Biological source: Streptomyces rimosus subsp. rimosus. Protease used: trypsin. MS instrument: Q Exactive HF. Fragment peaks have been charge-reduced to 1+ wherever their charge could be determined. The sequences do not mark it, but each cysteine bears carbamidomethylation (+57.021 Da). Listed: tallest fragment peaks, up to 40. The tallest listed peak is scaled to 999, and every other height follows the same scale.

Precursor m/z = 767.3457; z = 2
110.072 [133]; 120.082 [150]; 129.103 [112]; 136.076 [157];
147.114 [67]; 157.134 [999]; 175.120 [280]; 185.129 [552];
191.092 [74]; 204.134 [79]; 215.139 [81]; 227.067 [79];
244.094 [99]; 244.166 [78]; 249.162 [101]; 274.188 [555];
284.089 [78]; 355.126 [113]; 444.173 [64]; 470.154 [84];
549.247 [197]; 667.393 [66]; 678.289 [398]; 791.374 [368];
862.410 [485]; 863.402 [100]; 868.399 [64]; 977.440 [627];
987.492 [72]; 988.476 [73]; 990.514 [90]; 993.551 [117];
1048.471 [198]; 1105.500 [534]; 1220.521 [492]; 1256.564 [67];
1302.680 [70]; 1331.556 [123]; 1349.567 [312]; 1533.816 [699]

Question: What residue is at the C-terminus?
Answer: Residue: arginine (R).

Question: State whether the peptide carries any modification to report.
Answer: None.

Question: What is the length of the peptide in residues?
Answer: Peptide length = 14 residues.

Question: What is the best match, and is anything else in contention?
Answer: AIEDGADALECDVR
Assignment confidence: high

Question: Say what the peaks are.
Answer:
y1	175.120
y2	274.188
y4	549.247
y5	678.289
y6	791.374
y7	862.410
y8	977.440
y9	1048.471
y10	1105.500
y11	1220.521
y12	1349.567
b2	185.129
y12-H2O	1331.556
a2	157.134
internal-DGA	244.094

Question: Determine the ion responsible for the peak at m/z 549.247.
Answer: It is y4 at m/z 549.247: the last 4 residues (CDVR), charge 1+.